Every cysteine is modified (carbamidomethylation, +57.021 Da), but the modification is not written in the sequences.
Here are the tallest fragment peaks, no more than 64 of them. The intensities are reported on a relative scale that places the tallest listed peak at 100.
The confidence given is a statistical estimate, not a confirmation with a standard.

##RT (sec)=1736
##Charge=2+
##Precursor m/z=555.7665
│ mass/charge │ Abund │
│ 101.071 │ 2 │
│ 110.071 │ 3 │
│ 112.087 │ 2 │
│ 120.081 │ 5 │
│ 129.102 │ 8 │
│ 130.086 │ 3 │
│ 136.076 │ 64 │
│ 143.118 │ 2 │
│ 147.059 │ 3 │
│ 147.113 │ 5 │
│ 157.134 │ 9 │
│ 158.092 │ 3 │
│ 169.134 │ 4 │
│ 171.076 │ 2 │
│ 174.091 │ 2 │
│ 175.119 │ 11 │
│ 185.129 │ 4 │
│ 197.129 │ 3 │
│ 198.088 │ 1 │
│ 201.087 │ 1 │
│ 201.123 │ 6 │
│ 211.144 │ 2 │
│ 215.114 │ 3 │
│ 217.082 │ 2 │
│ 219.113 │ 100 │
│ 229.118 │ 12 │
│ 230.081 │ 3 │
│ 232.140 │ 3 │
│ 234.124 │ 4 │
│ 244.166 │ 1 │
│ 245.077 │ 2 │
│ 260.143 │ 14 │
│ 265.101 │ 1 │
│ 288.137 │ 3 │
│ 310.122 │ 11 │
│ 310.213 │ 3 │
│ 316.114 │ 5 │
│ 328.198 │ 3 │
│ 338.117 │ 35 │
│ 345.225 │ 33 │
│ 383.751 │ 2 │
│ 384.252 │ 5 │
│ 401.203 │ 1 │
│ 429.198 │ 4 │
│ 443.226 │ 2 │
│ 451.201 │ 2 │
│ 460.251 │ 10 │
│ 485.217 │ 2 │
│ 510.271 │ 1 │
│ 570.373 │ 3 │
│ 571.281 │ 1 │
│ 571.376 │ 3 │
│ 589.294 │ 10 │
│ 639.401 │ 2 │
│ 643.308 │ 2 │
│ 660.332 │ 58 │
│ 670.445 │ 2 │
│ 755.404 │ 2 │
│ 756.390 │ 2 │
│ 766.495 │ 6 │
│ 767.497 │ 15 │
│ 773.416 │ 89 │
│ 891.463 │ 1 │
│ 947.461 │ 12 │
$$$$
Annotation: y1+ +R at 175.119, y2+ +G at 232.140, y3+ +L at 345.225, y4+ +D at 460.251, y5+ +E at 589.294, y6+ +A at 660.332, y7+ +I at 773.416, b2+ +[Carbamyl]-YM at 338.117, b3+ +I at 451.201, y1-NH3+ at 158.092, y2-NH3+ at 215.114, y3-NH3+ at 328.198, y4-NH3+ at 443.226, y5-H2O+ at 571.281, y6-NH3+ at 643.308, y7-H2O+ at 755.404, y7-NH3+ at 756.390, a2+ at 310.122, int IA-CO at 157.134, int IA at 185.129, int AE at 201.087, int DL-CO at 201.123, int ED-CO at 217.082, int DL at 229.118, int ED at 245.077, int AED at 316.114, int IAED at 429.198, R-NH3 immonium at 112.087, Y immonium at 136.076
Suggested sequence: [Carbamyl]-YMIAEDLGR
Estimated confidence: secure, 99%
Modifications: carbamylation on the N-terminus
Monoisotopic mass: 1109.5175 Da
Explained intensity: 63%

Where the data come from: Source species: Homo sapiens. Sample conditions: clinical group: histologically normal; time: adult; material: heart; extract: SDS-PAGE gel protein fractionation; method: gel fractionation, LTQ Orbitrap Velos; fraction: 05. Enzyme: trypsin. The peptide ions were fragmented by HCD.